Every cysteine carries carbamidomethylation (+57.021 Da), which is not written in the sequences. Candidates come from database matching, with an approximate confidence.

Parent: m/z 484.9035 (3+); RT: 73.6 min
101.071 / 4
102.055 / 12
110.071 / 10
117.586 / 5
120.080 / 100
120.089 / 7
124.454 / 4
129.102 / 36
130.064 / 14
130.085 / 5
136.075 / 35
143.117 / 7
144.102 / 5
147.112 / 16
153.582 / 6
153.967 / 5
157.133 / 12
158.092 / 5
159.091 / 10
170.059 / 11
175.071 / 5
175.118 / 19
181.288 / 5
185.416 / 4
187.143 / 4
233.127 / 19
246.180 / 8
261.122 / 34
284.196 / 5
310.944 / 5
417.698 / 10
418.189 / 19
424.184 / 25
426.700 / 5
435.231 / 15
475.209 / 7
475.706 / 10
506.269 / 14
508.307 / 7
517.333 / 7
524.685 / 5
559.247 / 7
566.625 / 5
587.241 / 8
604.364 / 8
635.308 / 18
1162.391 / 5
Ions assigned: y1 at 147.112, y2 at 246.180, y5 at 517.333, y6 at 604.364, b2 at 261.122, b3 at 424.184, b4 at 587.241, y1-H2O at 129.102, y1-NH3 at 130.085, a2 at 233.127, SS internal at 175.071, ALV internal at 284.196, immonium F at 120.080, immonium Y at 136.075
ID: PYYYFDSSALVK
Confidence: 99%
Could also be: none in contention
Chemical formula: C71H97N13O20
Intensity explained: 52%
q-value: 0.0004
Observed mass: 1451.689 Da
Stretches of unproven order: P1-Y2, F5-D6, S8-L10

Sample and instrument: Taxon: Nitrospira moscoviensis. Sample details: run type: fraction series; strain: M-1; genome: NZ_CP011801.1; material: cells; medium: NOB mineral salts medium with nitrite; setting: membrane bioreactor, steady state; extract: soluble protein fraction, high pH reversed-phase fractionated; fraction: high pH fraction 6. Proteins were subjected to digestion with trypsin. Instrument: Q Exactive.